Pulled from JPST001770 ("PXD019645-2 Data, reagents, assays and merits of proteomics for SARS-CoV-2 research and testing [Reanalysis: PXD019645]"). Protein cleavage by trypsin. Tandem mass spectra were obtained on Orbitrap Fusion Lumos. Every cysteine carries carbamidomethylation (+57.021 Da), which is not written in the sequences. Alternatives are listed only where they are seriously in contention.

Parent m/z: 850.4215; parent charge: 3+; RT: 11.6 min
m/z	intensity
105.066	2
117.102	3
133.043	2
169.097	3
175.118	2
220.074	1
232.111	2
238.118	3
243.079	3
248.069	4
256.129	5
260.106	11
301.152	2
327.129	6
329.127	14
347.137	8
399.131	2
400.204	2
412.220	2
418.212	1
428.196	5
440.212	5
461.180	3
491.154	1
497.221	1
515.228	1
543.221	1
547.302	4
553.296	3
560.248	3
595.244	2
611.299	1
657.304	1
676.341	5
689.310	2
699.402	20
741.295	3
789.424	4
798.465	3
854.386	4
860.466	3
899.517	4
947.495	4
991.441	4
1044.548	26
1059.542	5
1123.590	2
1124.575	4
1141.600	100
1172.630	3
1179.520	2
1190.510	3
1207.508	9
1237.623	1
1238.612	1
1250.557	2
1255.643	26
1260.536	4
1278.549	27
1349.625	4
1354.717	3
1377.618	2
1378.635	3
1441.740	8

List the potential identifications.
SCENIHLHSEAVLCTVPNDLLK (almost certain)

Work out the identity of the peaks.
* 699.402 = y_6
* 798.465 = y_7
* 899.517 = y_8
* 1059.542 = y_9
* 1172.630 = y_10
* 248.069 = b_2
* 491.154 = b_4
* 741.295 = b_6
* 854.386 = b_7
* 991.441 = b_8
* 1207.508 = b_10
* 1278.549 = b_11
* 1377.618 = b_12
* 689.310 = b_12^2
* 1260.536 = b_11-H2O
* 220.074 = a_2
* 1179.520 = a_10
* 1250.557 = a_11
* 1349.625 = a_12
* 327.129 = internal PND
* 412.220 = internal TVPN
* 440.212 = internal PNDL
* 553.296 = internal PNDLL
* 133.043 = imm. C(cam)

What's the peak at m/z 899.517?
The peak at m/z 899.517 is assigned to y_8, which represents the last 8 residues (TVPNDLLK), charge 1+.

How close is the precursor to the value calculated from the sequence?
Compared with the calculated m/z (850.4211), the error amounts to +0.5 ppm.

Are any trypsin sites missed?
No.